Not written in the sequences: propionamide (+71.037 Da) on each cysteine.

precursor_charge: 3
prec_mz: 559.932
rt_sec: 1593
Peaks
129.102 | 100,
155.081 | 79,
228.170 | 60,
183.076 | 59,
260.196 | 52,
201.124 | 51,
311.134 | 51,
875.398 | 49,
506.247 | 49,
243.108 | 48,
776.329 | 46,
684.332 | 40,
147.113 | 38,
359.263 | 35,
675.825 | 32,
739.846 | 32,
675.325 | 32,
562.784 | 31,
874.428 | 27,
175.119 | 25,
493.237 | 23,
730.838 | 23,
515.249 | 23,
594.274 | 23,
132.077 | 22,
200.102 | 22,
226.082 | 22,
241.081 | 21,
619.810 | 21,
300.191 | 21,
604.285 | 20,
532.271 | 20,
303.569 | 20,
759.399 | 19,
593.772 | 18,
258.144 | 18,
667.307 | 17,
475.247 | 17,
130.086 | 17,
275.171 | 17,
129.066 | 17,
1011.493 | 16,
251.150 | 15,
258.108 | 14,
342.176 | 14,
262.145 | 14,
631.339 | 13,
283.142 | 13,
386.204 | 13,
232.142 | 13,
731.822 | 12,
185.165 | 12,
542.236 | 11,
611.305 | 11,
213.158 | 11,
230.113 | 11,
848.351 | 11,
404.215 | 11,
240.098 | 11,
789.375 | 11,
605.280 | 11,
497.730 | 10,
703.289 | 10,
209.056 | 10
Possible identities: {"[Gln->pyro-Glu]-QAQENLHDQVQEQK": "confident"}
Modified residues: cyclisation to pyroglutamate on the N-terminus
Formula: C69H108N22O27
Theoretical neutral mass: 1676.7754 Da
Matched intensity: 54%
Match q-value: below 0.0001
Source protein: Early endosome antigen 1 (EEA1, A0AAA9T7M1)
Order taken from the database: Q1-A2
Labelled peaks:
mz,ion
129.102,y(1)-H2O
130.086,y(1)-NH3
147.113,y(1)
155.081,a(2)
183.076,b(2)
200.102,int AQ
230.113,int QE-CO
240.098,int QE-H2O
251.150,int LH
258.108,int QE
258.144,y(2)-NH3
275.171,y(2)
283.142,a(3)
311.134,b(3)
386.204,y(3)-H2O
404.215,y(3)
497.730,y(8)-NH3++
506.247,y(8)++
515.249,y(4)-NH3
532.271,y(4)
562.784,y(9)++
611.305,y(10)-NH3++
619.810,y(10)++
631.339,y(5)
667.307,b(6)
675.325,y(11)-H2O++
675.825,y(11)-NH3++
684.332,y(11)++
739.846,y(12)-NH3++
759.399,y(6)
874.428,y(7)
1011.493,y(8)
Probable co-eluting peptide: NQVGDENWR (2+, m/z 559.25): y(1) 175.119, b(2) 243.108, b(3) 342.176, y(4) 604.285, y(6) 776.329, y(7) 875.398

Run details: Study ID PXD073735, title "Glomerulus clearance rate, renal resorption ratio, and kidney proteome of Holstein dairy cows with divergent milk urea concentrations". Species sampled: Bos taurus. The sample: strain: German Holstein; material: kidney cortex and medulla; medium: total mixed ration, 15% crude protein. Digestion of the proteins employed trypsin. The data come from Q Exactive HF.